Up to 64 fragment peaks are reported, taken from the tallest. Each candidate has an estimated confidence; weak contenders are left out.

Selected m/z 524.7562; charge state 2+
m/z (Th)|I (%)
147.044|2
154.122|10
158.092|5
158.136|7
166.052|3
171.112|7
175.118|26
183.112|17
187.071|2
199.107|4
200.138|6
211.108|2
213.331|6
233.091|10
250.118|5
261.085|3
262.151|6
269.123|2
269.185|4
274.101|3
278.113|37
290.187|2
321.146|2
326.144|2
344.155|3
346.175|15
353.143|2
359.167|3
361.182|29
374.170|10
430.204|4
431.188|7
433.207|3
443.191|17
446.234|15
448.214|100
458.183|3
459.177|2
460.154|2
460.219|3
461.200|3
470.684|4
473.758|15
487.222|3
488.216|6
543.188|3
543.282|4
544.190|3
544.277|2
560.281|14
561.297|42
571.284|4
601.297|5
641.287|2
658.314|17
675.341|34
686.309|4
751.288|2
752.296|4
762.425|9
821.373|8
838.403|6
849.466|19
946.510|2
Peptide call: [Gln->pyro-Glu]-QVYNISGER
How sure: confident
Molecular formula: C45H69N13O16
Monoisotopic mass: 1047.4985 Da
Mass error: -0.6 ppm
Intensity explained: 64%
Bonds covered: 6 of 8
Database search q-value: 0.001
From protein: 38 kDa ribosome-associated protein (Rap38, Q6Y682)
Taxon: Chlamydomonas reinhardtii
Assigned peaks: y4 = 448.214, y5 = 561.297, internal-YN = 278.113, y6 = 675.341, y3 = 361.182, y1 = 175.118, y6-17 = 658.314, a2 = 183.112, a3 = 346.175, b3 = 374.170, y7-17 = 821.373, y4-17 = 431.188, y7 = 838.403, b4 = 488.216, b5 = 601.297, y1-17 = 158.092, internal-YN-28 = 250.118, y5-18 = 543.282, y4-18 = 430.204, y3-17 = 344.155, a4 = 460.219, internal-SGE = 274.101, b2 = 211.108, y5-17 = 544.277, internal-GE = 187.071

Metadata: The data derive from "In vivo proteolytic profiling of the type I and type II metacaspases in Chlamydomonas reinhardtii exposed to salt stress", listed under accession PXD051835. The material is from Chlamydomonas reinhardtii. Recorded for this sample: material: cells; extract: N-terminal peptides enriched by strong cation exchange; mix: wild type (light label) and metacaspase mutant (heavy label). The peptides come from proteins digested with trypsin. These are HCD spectra acquired on Q Exactive HF.